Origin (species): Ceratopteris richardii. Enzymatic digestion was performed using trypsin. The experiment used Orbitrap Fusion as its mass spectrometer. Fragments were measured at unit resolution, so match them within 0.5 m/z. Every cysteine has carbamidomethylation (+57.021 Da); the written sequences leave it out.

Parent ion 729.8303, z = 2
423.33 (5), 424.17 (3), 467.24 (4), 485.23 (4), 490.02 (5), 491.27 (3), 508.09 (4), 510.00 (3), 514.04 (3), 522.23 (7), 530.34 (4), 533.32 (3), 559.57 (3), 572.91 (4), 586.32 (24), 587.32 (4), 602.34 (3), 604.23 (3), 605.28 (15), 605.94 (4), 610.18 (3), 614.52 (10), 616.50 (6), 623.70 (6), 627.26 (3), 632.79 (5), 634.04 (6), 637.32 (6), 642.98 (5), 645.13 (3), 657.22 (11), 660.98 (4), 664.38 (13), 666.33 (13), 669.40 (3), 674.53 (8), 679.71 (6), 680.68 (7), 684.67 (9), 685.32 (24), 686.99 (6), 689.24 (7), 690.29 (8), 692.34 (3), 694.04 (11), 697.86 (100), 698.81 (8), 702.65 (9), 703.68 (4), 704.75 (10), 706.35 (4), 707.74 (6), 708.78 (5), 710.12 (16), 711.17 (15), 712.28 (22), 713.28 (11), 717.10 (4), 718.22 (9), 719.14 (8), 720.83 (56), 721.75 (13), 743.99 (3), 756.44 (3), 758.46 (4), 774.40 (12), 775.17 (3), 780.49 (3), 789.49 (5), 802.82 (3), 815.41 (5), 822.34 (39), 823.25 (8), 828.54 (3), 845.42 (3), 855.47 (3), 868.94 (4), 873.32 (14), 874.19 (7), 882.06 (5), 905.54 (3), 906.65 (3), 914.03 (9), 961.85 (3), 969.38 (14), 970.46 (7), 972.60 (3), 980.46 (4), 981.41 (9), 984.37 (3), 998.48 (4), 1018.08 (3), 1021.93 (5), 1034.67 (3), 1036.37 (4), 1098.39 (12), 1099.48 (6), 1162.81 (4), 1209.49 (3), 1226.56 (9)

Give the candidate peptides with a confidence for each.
{"MTQEFHVYM(+15.99)TR": "99%"}

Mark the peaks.
586.32 -> y4, 587.32 -> y4 iso1, 637.32 -> b5, 664.38 -> y10^2, 685.32 -> y5, 720.83 -> precursor-H2O^2, 774.40 -> b6, 822.34 -> y6, 823.25 -> y6 iso1, 873.32 -> b7, 874.19 -> b7 iso1, 969.38 -> y7, 970.46 -> y7 iso1, 1036.37 -> b8, 1098.39 -> y8, 1099.48 -> y8 iso1, 1209.49 -> y9-NH3, 1226.56 -> y9

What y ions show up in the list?
y4, y5, y6, y7, y8, y9 and y10.

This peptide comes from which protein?
Aspartate aminotransferase (KP509_02G087300, A0A8T2VC47), residues 399 to 409.

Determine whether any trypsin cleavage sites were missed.
The peptide contains none.